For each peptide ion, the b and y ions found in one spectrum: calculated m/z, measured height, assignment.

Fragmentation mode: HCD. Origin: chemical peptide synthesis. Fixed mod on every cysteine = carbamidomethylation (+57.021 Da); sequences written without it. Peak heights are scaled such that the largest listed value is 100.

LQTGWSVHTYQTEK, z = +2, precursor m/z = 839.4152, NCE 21
147.113 = 16 (y_1)
242.150 = 53 (b_2)
276.155 = 9 (y_2)
343.198 = 11 (b_3)
377.203 = 15 (y_3)
400.219 = 5 (b_4)
505.262 = 10 (y_4)
586.298 = 15 (b_5)
668.320 = 26 (y_11²⁺)
668.325 = 26 (y_5)
718.844 = 100 (y_12²⁺)
766.362 = 12 (b_13²⁺)
769.373 = 22 (y_6)
772.399 = 9 (b_7)
782.873 = 13 (y_13²⁺)
906.432 = 52 (y_7)
909.458 = 15 (b_8)
1005.500 = 17 (y_8)
1010.505 = 9 (b_9)
1092.532 = 42 (y_9)
1278.611 = 12 (y_10)
1301.627 = 9 (b_11)
1335.633 = 22 (y_11)
1402.675 = 5 (b_12)
1436.680 = 42 (y_12)
1531.718 = 8 (b_13)

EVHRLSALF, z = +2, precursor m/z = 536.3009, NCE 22
166.086 = 29 (y_1)
229.118 = 4 (b_2)
279.170 = 20 (y_2)
350.207 = 3 (y_3)
361.701 = 3 (b_6²⁺)
366.177 = 7 (b_3)
397.219 = 35 (b_7²⁺)
422.245 = 39 (y_7²⁺)
437.239 = 1 (y_4)
453.761 = 100 (b_8²⁺)
471.780 = 8 (y_8²⁺)
522.278 = 6 (b_4)
550.324 = 2 (y_5)
635.362 = 6 (b_5)
706.425 = 12 (y_6)
722.394 = 9 (b_6)
793.432 = 34 (b_7)
843.484 = 18 (y_7)
906.516 = 26 (b_8)

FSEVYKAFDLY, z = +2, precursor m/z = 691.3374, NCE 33
182.081 = 100 (y_1)
235.108 = 57 (b_2)
295.165 = 38 (y_2)
364.150 = 46 (b_3)
410.192 = 5 (y_3)
463.219 = 29 (b_4)
544.258 = 5 (b_9²⁺)
574.287 = 2 (y_9²⁺)
626.282 = 13 (b_5)
754.377 = 9 (b_6)
756.393 = 40 (y_6)
825.414 = 29 (b_7)
919.456 = 54 (y_7)
972.483 = 8 (b_8)
1018.524 = 25 (y_8)
1087.510 = 55 (b_9)
1147.567 = 15 (y_9)
1200.594 = 7 (b_10)
1234.599 = 14 (y_10)

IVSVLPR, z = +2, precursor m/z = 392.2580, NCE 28
175.119 = 1 (y_1)
213.160 = 14 (b_2)
242.666 = 1 (y_4²⁺)
272.172 = 3 (y_2)
286.182 = 1 (y_5²⁺)
300.192 = 1 (b_3)
335.716 = 1 (y_6²⁺)
385.256 = 5 (y_3)
399.260 = 1 (b_4)
484.324 = 5 (y_4)
571.356 = 100 (y_5)
670.425 = 14 (y_6)

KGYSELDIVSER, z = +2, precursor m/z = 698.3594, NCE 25
175.119 = 39 (y_1)
186.124 = 25 (b_2)
349.187 = 28 (b_3)
391.194 = 19 (y_3)
436.219 = 11 (b_4)
490.262 = 28 (y_4)
565.262 = 31 (b_5)
603.346 = 95 (y_5)
678.346 = 21 (b_6)
718.373 = 59 (y_6)
793.373 = 60 (b_7)
831.457 = 50 (y_7)
906.457 = 11 (b_8)
960.500 = 28 (y_8)
1005.525 = 22 (b_9)
1047.532 = 81 (y_9)
1210.595 = 42 (y_10)
1221.600 = 14 (b_11)
1267.616 = 100 (y_11)

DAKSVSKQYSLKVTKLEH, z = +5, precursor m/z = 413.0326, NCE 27
156.077 = 100 (y_1)
187.071 = 13 (b_2)
199.605 = 9 (y_3²⁺)
263.653 = 3 (y_4²⁺)
285.119 = 17 (y_2)
285.508 = 3 (y_7³⁺)
314.177 = 10 (y_5²⁺)
315.166 = 6 (b_3)
323.203 = 3 (y_8³⁺)
352.213 = 5 (y_9³⁺)
363.711 = 19 (y_6²⁺)
365.521 = 3 (b_10³⁺)
398.203 = 31 (y_3)
402.198 = 14 (b_4)
406.568 = 11 (y_10³⁺)
422.730 = 4 (b_8²⁺)
427.758 = 29 (y_7²⁺)
484.300 = 8 (y_8²⁺)
491.952 = 14 (y_12³⁺)
501.267 = 11 (b_5)
504.261 = 7 (b_9²⁺)
520.963 = 41 (y_13³⁺)
526.298 = 14 (y_4)
527.816 = 15 (y_9²⁺)
547.777 = 4 (b_10²⁺)
553.986 = 6 (y_14³⁺)
555.317 = 4 (b_15³⁺)
582.996 = 24 (y_15³⁺)
588.299 = 5 (b_6)
609.348 = 23 (y_10²⁺)
627.346 = 22 (y_5)
673.377 = 12 (y_11²⁺)
716.394 = 6 (b_7)
726.414 = 16 (y_6)
780.941 = 3 (y_13²⁺)